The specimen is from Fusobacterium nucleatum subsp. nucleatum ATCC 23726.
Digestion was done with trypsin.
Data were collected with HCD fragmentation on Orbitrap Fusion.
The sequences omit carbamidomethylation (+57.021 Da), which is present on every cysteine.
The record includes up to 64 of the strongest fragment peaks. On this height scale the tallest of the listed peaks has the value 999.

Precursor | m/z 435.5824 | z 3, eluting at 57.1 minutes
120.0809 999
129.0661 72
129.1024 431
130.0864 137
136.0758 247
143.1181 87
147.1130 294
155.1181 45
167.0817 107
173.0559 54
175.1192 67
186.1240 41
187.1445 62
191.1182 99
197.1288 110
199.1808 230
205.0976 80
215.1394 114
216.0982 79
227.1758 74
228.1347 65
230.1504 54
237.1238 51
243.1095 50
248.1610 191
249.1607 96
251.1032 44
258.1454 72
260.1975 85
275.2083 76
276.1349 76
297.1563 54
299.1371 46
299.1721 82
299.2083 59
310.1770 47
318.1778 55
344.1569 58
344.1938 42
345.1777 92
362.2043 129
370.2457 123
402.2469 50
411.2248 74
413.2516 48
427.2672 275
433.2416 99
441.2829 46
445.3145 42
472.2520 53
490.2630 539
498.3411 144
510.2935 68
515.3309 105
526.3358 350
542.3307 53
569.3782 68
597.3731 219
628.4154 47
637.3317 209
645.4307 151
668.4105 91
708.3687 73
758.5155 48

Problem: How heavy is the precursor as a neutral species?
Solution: 1303.725 Da [(m/z − 1.00728) × 3].

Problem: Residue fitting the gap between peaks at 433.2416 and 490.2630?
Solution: The spacing of 57.0214 matches glycine (G), whose residue mass is 57.0215.

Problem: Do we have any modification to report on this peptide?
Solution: Modifications to report: none.

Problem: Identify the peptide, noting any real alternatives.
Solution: KGIAGVAAFGANTK 99%

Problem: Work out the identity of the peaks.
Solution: Imm-F (120.08), internal AG (129.07), y1-H2O (129.10), y1-NH3 (130.09), y1 (147.11), b2 (186.12), internal FG (205.10), internal NT (216.10), internal AGV (228.13), y2-H2O (230.15), y5-NH3²⁺ (237.12), internal GAN (243.11), y2 (248.16), internal AFG (276.13), internal GIAG (299.17), b3 (299.21), internal GANT (344.16), y3-H2O (344.19), y3-NH3 (345.18), y3 (362.20), b4 (370.25), b5 (427.27), y4 (433.24), y5-H2O (472.25), y5 (490.26), a6 (498.34), b6 (526.34), a7 (569.38), b7 (597.37), y6 (637.33), b8 (668.41), y7 (708.37)

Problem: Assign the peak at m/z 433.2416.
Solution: Ion: y4. m/z: 433.2416. Corresponds to the last 4 residues (ANTK), charge 1+.

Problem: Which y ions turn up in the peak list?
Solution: y1, y2, y3, y4, y5, y6 and y7.

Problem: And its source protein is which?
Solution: Autotransporter beta-domain protein (HMPREF0397_0697, D5RBW2), residues 879 to 892.